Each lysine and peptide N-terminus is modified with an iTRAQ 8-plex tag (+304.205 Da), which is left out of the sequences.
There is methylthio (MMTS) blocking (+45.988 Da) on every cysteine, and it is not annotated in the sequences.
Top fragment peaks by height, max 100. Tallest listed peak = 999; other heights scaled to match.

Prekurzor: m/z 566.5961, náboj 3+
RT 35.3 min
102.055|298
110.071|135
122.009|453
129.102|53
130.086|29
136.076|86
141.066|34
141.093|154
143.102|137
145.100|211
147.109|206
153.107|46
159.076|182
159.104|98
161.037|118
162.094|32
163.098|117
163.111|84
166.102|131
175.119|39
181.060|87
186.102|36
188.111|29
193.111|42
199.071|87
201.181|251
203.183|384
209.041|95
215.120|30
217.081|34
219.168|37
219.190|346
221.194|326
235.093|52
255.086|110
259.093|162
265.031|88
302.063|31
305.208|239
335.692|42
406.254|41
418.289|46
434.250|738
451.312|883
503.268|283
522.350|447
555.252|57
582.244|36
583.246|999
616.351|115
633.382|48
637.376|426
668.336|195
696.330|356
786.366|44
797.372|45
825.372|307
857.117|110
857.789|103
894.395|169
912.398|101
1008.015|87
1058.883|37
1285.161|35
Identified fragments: 451.312 is y1 +K; 522.350 is y2 +A; 637.376 is y3 +D; 786.366 is y4 +C; 434.250 is b1 +E; 583.246 is b2 +C; 696.330 is b3 +I; 825.372 is b4 +E; 912.398 is b5 +S; 894.395 is b5-H2O; 406.254 is a1; 555.252 is a2; 668.336 is a3; 797.372 is a4; 217.081 is internal ES; 265.031 is internal CD; 102.055 is Imm-E; 305.208 is cleaved tag
Match: ECIESCDAK
Confidence in the match: 0.99
Modified residues: only the fixed ones | Theoretical neutral mass: 1696.7754 Da | Mass error: -5.3 ppm | Explained intensity: 50% | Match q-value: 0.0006 | Precursor neutral mass: 1696.766 Da | Order not fixed by the main ion series: none

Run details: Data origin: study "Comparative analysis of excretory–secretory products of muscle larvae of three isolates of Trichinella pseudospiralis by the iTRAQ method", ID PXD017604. This one is from Trichinella pseudospiralis. The sample: material: excretory-secretory products of muscle larvae; time: muscle larva stage; isolates mixed: USA, Australia, Russia (2 channels each). Protease for the digest: trypsin. Measurements were performed with Q Exactive as the instrument.